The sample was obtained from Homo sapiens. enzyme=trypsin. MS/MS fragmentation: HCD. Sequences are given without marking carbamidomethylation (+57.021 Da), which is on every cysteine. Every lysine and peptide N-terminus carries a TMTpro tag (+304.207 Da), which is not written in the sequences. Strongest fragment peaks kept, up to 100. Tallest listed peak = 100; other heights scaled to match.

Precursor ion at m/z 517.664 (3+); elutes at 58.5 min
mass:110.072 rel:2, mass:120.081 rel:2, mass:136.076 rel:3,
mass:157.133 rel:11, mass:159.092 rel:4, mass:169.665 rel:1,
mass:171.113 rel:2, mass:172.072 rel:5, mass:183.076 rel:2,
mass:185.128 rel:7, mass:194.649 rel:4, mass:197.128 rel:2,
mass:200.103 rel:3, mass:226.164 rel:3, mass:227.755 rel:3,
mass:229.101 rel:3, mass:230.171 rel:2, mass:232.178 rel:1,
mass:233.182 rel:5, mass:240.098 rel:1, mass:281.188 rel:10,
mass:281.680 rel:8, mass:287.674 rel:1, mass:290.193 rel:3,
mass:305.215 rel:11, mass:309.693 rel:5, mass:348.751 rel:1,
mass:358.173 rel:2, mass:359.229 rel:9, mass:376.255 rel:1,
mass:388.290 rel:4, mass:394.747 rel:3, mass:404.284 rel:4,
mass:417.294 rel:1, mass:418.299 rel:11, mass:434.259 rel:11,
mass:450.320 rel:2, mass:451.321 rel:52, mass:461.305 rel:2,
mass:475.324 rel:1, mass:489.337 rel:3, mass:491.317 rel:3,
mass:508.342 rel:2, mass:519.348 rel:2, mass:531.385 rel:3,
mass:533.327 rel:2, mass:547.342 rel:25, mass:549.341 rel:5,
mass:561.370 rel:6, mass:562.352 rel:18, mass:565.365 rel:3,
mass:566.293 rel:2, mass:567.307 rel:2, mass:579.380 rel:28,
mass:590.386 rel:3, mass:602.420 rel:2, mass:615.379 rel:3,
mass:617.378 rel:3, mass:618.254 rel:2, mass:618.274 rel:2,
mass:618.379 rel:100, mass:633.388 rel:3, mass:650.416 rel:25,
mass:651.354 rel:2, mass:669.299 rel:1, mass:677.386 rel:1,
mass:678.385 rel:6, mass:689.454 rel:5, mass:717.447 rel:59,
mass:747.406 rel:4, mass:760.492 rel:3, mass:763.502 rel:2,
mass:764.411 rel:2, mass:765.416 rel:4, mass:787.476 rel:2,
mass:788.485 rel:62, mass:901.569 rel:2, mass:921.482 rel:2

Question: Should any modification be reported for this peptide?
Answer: No, none.

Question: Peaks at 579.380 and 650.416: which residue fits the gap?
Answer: Delta = 71.036; match: alanine (A) (residue mass 71.037).

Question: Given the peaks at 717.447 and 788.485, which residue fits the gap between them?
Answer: Gap of 71.038 observed, consistent with residue mass 71.037 for alanine (A).

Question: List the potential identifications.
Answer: ELAVALAQK
Estimated confidence: firm
Other candidates: none close

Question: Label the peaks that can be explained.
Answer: 618.379 -> b3 | 788.485 -> b5 | 717.447 -> b4 | 451.321 -> y1 | 579.380 -> y2 | 650.416 -> y3 | 547.342 -> b2 | 562.352 -> y2-NH3 | 305.215 -> whole tag | 434.259 -> b1 | 157.133 -> LA-CO internal | 281.680 -> y2-NH3^2+ | 185.128 -> LA internal | 561.370 -> y2-H2O | 689.454 -> a4 | 200.103 -> AQ internal | 590.386 -> a3 | 290.193 -> y2^2+ | 633.388 -> y3-NH3 | 760.492 -> a5 | 226.164 -> y1^2+ | 763.502 -> y4 | 519.348 -> a2 | 171.113 -> AV internal | 901.569 -> b6

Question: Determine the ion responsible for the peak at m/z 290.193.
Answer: At m/z 290.193: y2^2+, corresponding to the last 2 residues (QK), charge 2+.